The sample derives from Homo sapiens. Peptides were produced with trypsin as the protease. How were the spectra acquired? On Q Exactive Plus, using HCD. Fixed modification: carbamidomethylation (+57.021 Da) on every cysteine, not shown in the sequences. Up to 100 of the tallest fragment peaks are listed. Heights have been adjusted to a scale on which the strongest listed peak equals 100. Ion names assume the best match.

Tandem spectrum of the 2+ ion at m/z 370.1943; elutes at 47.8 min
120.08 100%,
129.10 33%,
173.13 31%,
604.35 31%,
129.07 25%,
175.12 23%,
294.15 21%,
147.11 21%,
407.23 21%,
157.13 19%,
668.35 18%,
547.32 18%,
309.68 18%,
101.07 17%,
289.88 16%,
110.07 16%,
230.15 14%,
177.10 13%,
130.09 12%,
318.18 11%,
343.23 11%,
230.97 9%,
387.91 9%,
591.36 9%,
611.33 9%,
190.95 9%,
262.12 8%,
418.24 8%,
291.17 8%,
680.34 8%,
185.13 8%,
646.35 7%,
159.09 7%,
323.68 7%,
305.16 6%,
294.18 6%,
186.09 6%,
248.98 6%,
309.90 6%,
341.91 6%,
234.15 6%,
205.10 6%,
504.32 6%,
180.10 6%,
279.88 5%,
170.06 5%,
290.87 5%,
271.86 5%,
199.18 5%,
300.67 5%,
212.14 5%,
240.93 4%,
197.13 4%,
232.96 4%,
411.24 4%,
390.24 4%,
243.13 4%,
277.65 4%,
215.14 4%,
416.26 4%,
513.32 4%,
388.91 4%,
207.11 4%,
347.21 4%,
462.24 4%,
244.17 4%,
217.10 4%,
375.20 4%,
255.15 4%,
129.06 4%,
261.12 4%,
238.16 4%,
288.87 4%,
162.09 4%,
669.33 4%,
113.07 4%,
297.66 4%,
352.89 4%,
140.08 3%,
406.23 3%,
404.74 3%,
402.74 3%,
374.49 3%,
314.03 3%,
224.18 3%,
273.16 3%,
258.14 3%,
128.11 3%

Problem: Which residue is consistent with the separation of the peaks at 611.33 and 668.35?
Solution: gap=57.02; residue=glycine (G); residue mass=57.02

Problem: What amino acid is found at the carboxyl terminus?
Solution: Lysine, i.e. K.

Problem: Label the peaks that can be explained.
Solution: 147.11 [y1], 294.15 [y2], 407.23 [y3], 277.65 [y4++], 611.33 [y5], 668.35 [y6], 129.07 [b2], 186.09 [b3], 129.10 [y1-H2O], 130.09 [y1-NH3], 230.15 [y2-CH4SO], 343.23 [y3-CH4SO], 547.32 [y5-CH4SO], 604.35 [y6-CH4SO], 101.07 [a2], 262.12 [int(GGF)], 318.18 [int(GFL)], 375.20 [int(GGFL)], 120.08 [Imm-F]

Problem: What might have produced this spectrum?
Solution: AGGFLM[+15.9949]K
Assignment confidence: 99%

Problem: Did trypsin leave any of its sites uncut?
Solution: No missed sites.

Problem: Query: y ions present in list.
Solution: y1, y2, y3, y4, y5 and y6.

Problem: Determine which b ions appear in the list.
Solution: b2 and b3.

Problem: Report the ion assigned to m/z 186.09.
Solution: m/z 186.09 = b3; the first 3 residues (AGG), charge 1+.